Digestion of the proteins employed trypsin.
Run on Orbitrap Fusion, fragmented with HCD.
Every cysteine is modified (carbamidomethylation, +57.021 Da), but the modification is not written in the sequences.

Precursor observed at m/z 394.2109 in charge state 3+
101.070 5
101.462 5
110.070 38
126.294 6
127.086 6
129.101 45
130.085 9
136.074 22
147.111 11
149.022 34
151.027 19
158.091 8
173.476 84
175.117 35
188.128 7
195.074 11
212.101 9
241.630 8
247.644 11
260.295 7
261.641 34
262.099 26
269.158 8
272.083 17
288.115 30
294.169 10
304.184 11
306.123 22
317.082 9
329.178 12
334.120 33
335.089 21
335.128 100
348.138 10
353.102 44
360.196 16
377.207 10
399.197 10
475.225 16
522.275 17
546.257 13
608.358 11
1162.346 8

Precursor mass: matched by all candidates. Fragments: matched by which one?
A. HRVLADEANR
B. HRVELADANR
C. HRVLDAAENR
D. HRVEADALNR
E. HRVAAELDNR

The answer is B. Number of matched b and y ions: 4 for A, 7 for B, 3 for C, 4 for D and 3 for E.

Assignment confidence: 99%
Ions assigned: 110.070 -> imm(H) | 158.091 -> y(1)-NH3 | 175.117 -> y(1) | 261.641 -> b(4)++ | 294.169 -> b(2) | 360.196 -> y(3) | 475.225 -> y(4) | 522.275 -> b(4) | 546.257 -> y(5)